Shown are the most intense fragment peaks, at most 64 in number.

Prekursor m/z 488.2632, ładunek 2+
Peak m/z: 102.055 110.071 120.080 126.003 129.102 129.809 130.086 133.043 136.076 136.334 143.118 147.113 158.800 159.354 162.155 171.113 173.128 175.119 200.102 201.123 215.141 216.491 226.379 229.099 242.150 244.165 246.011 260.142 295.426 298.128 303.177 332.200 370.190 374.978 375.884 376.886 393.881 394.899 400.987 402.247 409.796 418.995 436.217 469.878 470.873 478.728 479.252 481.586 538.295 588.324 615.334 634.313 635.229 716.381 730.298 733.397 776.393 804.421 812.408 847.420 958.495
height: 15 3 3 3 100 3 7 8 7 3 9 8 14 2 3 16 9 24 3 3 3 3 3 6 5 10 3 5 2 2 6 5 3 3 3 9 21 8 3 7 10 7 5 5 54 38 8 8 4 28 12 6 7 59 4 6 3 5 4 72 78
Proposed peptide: KMQWVQR (0.99)
Molecular formula: C43H70N14O10S
Theoretical neutral mass: 974.5120 Da
Precursor mass error: -0.2 ppm
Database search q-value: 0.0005
Species: Homo sapiens
Stretches of unproven order: none
Assignments:
y1 175.119
y2 303.177
y3 402.247
y4 588.324
y5 716.381
y6 847.420
b2 260.142
b3-18 370.190
precursor-18(2+) 479.252

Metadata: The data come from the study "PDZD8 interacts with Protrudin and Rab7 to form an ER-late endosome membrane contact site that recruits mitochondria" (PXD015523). Organism of origin: Homo sapiens. Experimental condition: strain: HCT116; material: cells; treatment: DSP crosslinking; extract: immunoprecipitation, on-bead tryptic digest. Enzymatic digestion was performed using trypsin. MS/MS acquired on Q Exactive Plus. Note that fragments of known charge are reported as if singly charged.